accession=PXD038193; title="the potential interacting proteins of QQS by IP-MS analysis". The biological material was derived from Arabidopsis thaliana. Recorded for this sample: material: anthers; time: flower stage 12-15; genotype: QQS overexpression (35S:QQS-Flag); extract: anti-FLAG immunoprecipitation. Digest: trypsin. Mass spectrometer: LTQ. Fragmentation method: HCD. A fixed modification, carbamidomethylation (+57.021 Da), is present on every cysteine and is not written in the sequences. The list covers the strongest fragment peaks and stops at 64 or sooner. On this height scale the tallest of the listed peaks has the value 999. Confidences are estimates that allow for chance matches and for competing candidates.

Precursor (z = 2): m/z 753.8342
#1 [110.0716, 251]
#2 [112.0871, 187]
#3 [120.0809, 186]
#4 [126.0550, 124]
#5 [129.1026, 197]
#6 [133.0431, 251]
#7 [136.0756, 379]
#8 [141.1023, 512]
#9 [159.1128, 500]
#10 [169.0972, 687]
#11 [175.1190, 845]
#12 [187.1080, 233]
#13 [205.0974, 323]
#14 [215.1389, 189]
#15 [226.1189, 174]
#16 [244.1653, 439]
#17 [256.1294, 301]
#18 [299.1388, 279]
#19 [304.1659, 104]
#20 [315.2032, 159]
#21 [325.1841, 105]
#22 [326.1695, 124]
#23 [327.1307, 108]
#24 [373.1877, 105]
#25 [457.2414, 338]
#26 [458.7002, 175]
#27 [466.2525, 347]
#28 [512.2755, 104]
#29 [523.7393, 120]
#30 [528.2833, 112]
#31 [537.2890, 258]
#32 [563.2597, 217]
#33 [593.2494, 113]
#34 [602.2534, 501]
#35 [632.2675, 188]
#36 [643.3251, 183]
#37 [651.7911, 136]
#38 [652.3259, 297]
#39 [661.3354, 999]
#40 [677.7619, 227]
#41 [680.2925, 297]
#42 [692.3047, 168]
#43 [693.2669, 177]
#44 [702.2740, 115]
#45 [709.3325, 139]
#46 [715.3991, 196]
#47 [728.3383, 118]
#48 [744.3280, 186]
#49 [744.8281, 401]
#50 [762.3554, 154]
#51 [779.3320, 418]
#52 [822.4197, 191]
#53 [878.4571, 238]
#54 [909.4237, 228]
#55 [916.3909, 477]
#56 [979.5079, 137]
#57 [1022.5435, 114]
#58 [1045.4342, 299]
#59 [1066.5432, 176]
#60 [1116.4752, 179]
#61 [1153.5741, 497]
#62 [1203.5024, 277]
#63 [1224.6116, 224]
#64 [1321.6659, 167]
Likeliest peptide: FGVSAEHSESWDR
ID confidence: 99%
Monoisotopic mass: 1505.6535 Da
Explained intensity: 33%
Cleavages seen: 9 of 12
Precursor neutral mass: 1505.654 Da
Matched peaks:
175.1190  y1
602.2534  y10++
916.3909  y7
779.3320  y6
744.8281  precursor-H2O++
205.0974  b2
1045.4342  y8
1203.5024  y10
110.0716  imm H
563.2597  y4
112.0871  imm R-NH3
120.0809  imm F
1116.4752  y9
458.7002  y7++
692.3047  y5
651.7911  y11++
728.3383  b7
593.2494  y10-H2O++
373.1877  b4-H2O
304.1659  b3